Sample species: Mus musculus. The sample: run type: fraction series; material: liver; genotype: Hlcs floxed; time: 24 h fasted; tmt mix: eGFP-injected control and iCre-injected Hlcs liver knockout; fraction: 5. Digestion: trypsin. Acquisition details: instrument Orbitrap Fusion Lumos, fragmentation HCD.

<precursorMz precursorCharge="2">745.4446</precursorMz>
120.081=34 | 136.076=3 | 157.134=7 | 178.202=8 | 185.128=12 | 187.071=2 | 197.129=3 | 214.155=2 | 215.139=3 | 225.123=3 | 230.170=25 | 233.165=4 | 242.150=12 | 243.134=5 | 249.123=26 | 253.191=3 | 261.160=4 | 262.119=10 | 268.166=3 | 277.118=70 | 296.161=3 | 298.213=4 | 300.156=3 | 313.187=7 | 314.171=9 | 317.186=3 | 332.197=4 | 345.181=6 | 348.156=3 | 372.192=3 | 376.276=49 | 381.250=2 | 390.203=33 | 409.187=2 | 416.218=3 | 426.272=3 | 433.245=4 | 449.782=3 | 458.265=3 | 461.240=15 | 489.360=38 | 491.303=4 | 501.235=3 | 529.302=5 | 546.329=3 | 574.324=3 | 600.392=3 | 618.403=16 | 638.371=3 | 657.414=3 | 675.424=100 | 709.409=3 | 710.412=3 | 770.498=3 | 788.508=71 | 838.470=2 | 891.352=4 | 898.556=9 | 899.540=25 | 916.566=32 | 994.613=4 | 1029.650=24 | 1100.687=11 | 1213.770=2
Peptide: FELALQLGELK(+229.16) (confidence 99%)
Molecular formula: C67[13C]4H117N14[15N]O19; Calculated mass: 1488.8755 Da; Bond coverage: 9 of 10; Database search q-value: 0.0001; Neutral mass: 1488.875 Da; Residues whose order the peaks leave open: F1-E2
Peak identities: immonium F = 120.081; int(LA-28) = 157.134; int(LA) = 185.128; int(GE) = 187.071; int(LQ-28) = 214.155; int(EL-28) = 215.139; int(EL-18) = 225.123; cleaved tag = 230.170; int(LQ) = 242.150; int(EL) = 243.134; a(2) = 249.123; b(2) = 277.118; int(ELA-18) = 296.161; int(LAL) = 298.213; int(LGE) = 300.156; int(ALQ) = 313.187; int(ELA) = 314.171; b(3)-18 = 372.192; y(1) = 376.276; b(3) = 390.203; int(LALQ) = 426.272; a(4) = 433.245; y(6)-18(2+) = 449.782; b(4) = 461.240; y(2) = 489.360; a(5) = 546.329; b(5) = 574.324; y(3)-18 = 600.392; y(3) = 618.403; y(4)-18 = 657.414; y(4) = 675.424; y(5)-18 = 770.498; y(5) = 788.508; y(6)-18 = 898.556; y(6)-17 = 899.540; y(6) = 916.566; y(7) = 1029.650; y(8) = 1100.687; y(9) = 1213.770